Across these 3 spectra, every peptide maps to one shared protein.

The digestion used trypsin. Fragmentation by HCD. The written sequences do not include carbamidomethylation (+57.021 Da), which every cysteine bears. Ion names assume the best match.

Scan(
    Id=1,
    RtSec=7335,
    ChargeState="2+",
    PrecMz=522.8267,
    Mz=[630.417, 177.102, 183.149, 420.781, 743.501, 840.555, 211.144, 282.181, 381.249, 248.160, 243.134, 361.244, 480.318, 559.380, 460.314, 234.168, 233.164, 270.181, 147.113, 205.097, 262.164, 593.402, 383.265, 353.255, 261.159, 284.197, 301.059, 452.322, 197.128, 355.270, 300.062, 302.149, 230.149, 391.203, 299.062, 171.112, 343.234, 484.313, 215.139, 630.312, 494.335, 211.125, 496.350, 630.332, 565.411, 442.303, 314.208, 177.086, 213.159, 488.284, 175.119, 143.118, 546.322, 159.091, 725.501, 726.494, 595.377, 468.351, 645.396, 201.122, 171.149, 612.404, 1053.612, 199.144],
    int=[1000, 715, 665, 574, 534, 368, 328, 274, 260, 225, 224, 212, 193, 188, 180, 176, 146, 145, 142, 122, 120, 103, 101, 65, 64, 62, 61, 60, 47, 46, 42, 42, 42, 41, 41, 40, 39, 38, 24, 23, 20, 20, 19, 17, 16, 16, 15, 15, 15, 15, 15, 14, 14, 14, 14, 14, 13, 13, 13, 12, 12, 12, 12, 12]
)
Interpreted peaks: 147.113 -> y1 | 248.160 -> y2 | 361.244 -> y3 | 460.314 -> y4 | 559.380 -> y5 | 630.417 -> y6 | 743.501 -> y7 | 840.555 -> y8 | 420.781 -> y8^2+ | 205.097 -> b2 | 302.149 -> b3 | 230.149 -> y2-H2O | 343.234 -> y3-H2O | 442.303 -> y4-H2O | 612.404 -> y6-H2O | 177.102 -> a2 | 143.118 -> int AV-CO | 171.112 -> int AV | 171.149 -> int VV-CO | 183.149 -> int PL-CO | 197.128 -> int LT-H2O | 199.144 -> int VV | 211.144 -> int PL | 213.159 -> int VL | 215.139 -> int LT | 270.181 -> int AVV | 282.181 -> int PLA | 284.197 -> int LAV | 314.208 -> int VLT | 381.249 -> int PLAV | 383.265 -> int LAVV | 480.318 -> int PLAVV | 593.402 -> int PLAVVL
Candidates, best first:
1) GFPLAVVLTK (very high, 99%)

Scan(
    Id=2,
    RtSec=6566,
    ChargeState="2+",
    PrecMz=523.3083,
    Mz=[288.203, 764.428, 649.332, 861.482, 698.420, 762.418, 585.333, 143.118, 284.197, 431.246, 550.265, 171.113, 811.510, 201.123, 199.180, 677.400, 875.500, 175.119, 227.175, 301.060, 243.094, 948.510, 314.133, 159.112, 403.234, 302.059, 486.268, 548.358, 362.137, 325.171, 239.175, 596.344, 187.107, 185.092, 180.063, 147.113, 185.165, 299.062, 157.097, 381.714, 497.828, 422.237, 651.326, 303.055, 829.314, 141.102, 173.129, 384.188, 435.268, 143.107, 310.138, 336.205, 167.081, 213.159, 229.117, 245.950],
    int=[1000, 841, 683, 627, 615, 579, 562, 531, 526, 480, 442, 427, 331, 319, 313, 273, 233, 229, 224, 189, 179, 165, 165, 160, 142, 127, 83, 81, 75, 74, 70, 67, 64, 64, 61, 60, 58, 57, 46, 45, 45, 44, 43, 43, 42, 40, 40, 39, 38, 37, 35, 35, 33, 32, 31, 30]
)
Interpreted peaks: 175.119 -> y1 | 288.203 -> y2 | 403.234 -> y3 | 550.265 -> y4 | 649.332 -> y5 | 325.171 -> y5^2+ | 762.418 -> y6 | 381.714 -> y6^2+ | 875.500 -> y7 | 171.113 -> b2 | 284.197 -> b3 | 486.268 -> y4-CH4SO | 585.333 -> y5-CH4SO | 698.420 -> y6-CH4SO | 143.118 -> a2 | 185.165 -> int LV-CO | 199.180 -> int LL-CO | 201.123 -> int DI-CO | 213.159 -> int LV | 227.175 -> int LL | 229.117 -> int DI | 362.137 -> int VM[Oxidation]D
Candidates, best first:
1) GLLLVM[Oxidation]DIR (very high, 99%)
Probably co-isolated: VSPSELLFR, charge 2, m/z 524.30; its peaks: 187.107 -> b2 | 435.268 -> y3 | 548.358 -> y4 | 677.400 -> y5 | 764.428 -> y6 | 861.482 -> y7 | 948.510 -> y8

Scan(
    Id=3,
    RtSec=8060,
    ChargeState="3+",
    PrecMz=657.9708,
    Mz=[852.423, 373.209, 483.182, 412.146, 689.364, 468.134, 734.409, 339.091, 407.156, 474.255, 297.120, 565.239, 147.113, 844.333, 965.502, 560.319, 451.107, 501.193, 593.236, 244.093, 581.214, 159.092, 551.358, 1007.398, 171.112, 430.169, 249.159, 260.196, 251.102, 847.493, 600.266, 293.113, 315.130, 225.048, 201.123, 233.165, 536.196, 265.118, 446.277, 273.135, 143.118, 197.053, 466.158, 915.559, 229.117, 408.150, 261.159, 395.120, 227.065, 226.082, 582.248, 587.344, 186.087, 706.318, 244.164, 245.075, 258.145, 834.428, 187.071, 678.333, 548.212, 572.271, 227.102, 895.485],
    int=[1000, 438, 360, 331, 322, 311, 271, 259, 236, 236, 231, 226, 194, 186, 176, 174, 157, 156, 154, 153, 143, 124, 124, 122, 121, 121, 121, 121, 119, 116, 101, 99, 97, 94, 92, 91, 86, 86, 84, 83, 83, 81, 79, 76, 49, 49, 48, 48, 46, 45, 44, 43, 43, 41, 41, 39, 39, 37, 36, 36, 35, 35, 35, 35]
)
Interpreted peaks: 147.113 -> y1 | 260.196 -> y2 | 446.277 -> y3 | 560.319 -> y4 | 689.364 -> y5 | 852.423 -> y6 | 965.502 -> y7 | 187.071 -> b2 | 315.130 -> b3 | 501.193 -> b5 | 600.266 -> b6 | 844.333 -> b8 | 1007.398 -> b9 | 474.255 -> y7-H2O^2+ | 297.120 -> b3-H2O | 412.146 -> b4-H2O | 483.182 -> b5-H2O | 582.248 -> b6-H2O | 572.271 -> a6 | 143.118 -> int AV-CO | 171.112 -> int AV | 186.087 -> int GQ | 201.123 -> int VE-CO | 227.065 -> int ED-H2O | 229.117 -> int VE | 244.093 -> int QD | 245.075 -> int ED | 265.118 -> int YE-CO | 293.113 -> int YE | 407.156 -> int YEN | 430.169 -> int ENW | 593.236 -> int YENW | 159.092 -> immonium W
Candidates, best first:
1) EGQDAVEDYIYENWIK (very high, 99%)

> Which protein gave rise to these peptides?
Probable GTP-binding protein EngB (engB, Q6MPP2, Bdellovibrio bacteriovorus).

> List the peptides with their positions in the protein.
GLLLVMDIR (115-123), GFPLAVVLTK (141-150), EGQDAVEDYIYENWIK (184-199).

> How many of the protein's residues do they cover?
In residues: 35 of 200, or 18%.